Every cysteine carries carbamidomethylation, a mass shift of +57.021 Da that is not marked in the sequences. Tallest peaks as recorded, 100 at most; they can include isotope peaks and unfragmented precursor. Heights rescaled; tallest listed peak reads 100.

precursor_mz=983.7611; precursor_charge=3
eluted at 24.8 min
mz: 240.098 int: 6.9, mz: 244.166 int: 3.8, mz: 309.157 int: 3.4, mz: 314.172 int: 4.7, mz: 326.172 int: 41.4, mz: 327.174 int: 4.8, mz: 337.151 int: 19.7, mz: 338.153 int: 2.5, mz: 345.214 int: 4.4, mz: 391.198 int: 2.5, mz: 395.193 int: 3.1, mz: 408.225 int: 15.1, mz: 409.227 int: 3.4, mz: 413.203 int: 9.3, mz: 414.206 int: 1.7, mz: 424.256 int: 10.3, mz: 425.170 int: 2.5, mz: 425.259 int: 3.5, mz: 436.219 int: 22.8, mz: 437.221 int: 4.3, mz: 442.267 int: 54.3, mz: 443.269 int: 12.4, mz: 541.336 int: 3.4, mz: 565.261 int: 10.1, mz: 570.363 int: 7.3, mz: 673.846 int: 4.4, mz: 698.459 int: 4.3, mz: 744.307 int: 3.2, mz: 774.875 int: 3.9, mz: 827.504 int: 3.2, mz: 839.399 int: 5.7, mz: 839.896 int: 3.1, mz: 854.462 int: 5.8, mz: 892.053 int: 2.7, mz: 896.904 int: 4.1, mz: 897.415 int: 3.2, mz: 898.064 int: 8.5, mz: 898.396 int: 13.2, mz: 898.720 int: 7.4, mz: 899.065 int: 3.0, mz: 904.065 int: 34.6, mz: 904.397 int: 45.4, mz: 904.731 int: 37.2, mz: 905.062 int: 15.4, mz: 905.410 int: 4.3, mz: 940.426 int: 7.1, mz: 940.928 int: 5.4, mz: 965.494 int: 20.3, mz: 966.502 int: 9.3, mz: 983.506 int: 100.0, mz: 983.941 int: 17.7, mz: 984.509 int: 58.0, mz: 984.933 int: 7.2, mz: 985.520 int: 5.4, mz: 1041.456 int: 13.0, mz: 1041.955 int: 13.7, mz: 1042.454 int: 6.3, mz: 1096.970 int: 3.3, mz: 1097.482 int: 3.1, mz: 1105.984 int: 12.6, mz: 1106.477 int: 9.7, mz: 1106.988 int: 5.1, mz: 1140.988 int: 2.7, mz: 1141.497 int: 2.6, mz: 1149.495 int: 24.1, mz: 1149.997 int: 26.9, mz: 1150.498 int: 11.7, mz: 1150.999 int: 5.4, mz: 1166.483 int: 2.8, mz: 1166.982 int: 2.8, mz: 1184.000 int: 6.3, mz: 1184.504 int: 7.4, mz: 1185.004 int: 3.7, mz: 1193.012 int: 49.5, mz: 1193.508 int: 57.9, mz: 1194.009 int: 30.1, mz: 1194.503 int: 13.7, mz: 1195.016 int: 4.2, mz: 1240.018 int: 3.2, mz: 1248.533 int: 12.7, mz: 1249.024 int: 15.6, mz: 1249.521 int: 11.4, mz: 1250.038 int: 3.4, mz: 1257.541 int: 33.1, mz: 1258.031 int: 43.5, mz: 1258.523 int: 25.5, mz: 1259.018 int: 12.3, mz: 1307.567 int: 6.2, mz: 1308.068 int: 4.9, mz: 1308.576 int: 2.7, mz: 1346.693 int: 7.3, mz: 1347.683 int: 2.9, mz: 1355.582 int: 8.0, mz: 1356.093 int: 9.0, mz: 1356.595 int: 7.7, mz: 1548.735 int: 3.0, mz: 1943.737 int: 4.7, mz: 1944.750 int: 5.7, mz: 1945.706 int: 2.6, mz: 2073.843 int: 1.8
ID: [Gln->pyro-Glu]-QQPVESSEDSSDESDSSSEEEKKPPTK [99%]
Modified residues: cyclisation to pyroglutamate on the N-terminus; Mass error: +2.9 ppm; Intensity explained: 66%; Cleavages seen: 17 of 26; Organism: Homo sapiens; Order taken from the database: Q1-Q2, D9-S10, S14-D15, S16-E20, P25-K27
Peak assignments: b2+ (240.098), a3+ (309.157), int PVE (326.172), int PVE 13C (327.174), b3+ (337.151), b3+ 13C (338.153), y3+ (345.214), a4+ (408.225), a4+ 13C (409.227), int PVES (413.203), int PVES 13C (414.206), y4-H2O+ (424.256), y4-H2O+ 13C (425.259), b4+ (436.219), b4+ 13C (437.221), y4+ (442.267), y4+ 13C (443.269), b5+ (565.261), y5+ (570.363), y12++ (673.846), y6+ (698.459), y14++ (774.875), y7+ (827.504), y15++ (839.399), y15++ 13C (839.896), y16++ (896.904), y25+++ (904.065), y25+++ 13C (904.397), y25+++ 13C2 (904.731), y25+++ 13C3 (905.062), y17++ (940.426), y17++ 13C (940.928), y19++ (1041.456), y19++ 13C (1041.955), y19++ 13C2 (1042.454), y20-H2O++ (1096.970), y20++ (1105.984), y20++ 13C (1106.477), y20++ 13C2 (1106.988), y21-NH3++ (1140.988), y21-NH3++ 13C (1141.497), y21++ (1149.495), y21++ 13C (1149.997), y21++ 13C2 (1150.498), y21++ 13C3 (1150.999), y22-H2O++ (1184.000), y22-H2O++ 13C (1184.504), y22-H2O++ 13C2 (1185.004), y22++ (1193.012), y22++ 13C (1193.508), y22++ 13C2 (1194.009), y22++ 13C3 (1194.503), y23-H2O++ (1248.533), y23-H2O++ 13C (1249.024), y23-H2O++ 13C2 (1249.521), y23++ (1257.541), y12+ (1346.693), y25++ (1355.582), y25++ 13C (1356.093), y25++ 13C2 (1356.595), y14+ (1548.735)

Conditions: The biological material was derived from Homo sapiens. Sample conditions: treatment: SP1 motif DNA; method: label-free; digestion: trypsin and LysC. The digest was prepared with trypsin. Ions fragmented via HCD.